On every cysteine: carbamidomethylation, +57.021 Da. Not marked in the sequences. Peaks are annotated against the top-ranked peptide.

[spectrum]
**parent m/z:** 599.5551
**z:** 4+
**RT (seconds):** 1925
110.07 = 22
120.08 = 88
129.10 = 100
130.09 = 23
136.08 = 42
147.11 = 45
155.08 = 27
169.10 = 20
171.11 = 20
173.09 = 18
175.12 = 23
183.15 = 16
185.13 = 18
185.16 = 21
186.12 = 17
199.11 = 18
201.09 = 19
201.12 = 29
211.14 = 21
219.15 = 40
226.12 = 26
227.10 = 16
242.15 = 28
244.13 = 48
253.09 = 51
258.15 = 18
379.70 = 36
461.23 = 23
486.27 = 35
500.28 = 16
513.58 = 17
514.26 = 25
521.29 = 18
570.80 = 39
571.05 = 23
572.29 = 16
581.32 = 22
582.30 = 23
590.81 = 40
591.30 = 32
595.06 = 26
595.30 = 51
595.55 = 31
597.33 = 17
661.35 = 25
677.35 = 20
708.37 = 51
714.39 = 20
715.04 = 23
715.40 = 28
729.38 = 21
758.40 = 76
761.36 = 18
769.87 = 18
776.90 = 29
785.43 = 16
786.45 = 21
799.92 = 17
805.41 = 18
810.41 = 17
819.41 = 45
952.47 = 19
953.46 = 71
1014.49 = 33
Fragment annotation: H immonium = 110.07; F immonium = 120.08; y1-H2O = 129.10; y1-NH3 = 130.09; y1 = 147.11; b2 = 253.09; y2-H2O = 258.15; y7++ = 379.70; y4 = 461.23; b13+++ = 513.58; y20++++ = 570.80; y20++++ 13C = 571.05; b5-H2O = 591.30; p-H2O++++ = 595.06; p-NH3++++ = 595.30; p-NH3++++ 13C = 595.55; y6 = 661.35; y18+++ = 677.35; y13++ = 708.37; y19+++ = 715.04; y7 = 758.40; b13-NH3++ = 761.36; b13++ = 769.87; y14++ = 776.90; b14-H2O++ = 810.41; b14++ = 819.41
Leading candidate: DHIKDSFHSLRDSVPSLQGEK
Est. probability: 0.90
Formula: C103H163N31O35 | Precursor mass error: -0.6 ppm | Bonds covered: 10 of 20 | Observed mass: 2394.191 Da | Order taken from the database: K4-F7, S9-S13, S16-L17, Q18-E20

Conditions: Experimental condition: run type: standard. Fragmentation | HCD. Sample: chemically synthesised peptides.